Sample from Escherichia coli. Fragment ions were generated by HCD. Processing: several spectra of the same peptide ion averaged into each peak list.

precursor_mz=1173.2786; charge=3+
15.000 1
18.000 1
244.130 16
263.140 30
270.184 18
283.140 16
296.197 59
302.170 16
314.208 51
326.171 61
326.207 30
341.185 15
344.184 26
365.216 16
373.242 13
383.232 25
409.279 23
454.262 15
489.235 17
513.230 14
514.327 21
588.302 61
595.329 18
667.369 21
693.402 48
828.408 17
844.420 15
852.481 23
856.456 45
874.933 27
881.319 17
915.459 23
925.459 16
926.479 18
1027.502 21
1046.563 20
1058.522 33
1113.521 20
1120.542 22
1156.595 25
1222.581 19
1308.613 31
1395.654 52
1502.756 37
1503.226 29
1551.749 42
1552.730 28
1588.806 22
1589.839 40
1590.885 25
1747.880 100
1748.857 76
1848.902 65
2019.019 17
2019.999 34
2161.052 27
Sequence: VITLSPANTELAFAAGITPVGVSSYSDYPLQAHK
Certainty: 90%
Mods: none
Formula: C160H249N39O50
Theoretical neutral mass: 3516.8141 Da
Share of listed intensity explained: 59%
Residues the ladder does not order: V1-T3, L4-S5, P6-F13, G16-I17, P19-V20, G21-V22, S24-Y25, S26-D27, P29-K34
Identified fragments:
y6+: 693.40
y7+ +Y: 856.46
y9+ +SD: 1058.52
y11+ +SY: 1308.61
y12+ +S: 1395.65
y14+ +GV: 1551.75
y16+ +PV: 1747.88
y17+ +T: 1848.90
y19+ +GI: 2019.02
y21+ +AA: 2161.05
y29++: 1502.76
b3+ +VIT: 314.21
b5+ +LS: 514.33
b3-H2O+: 296.20
b4-H2O+: 409.28
int(GVS): 244.13
int(PAN): 283.14
int(TLS): 302.17
int(TEL-H2O): 326.17
int(TEL): 344.18
int(DYPL): 489.24
int(PANTE): 513.23
y14+ 13C: 1552.73
y16+ 13C: 1748.86
y19+ 13C: 2020.00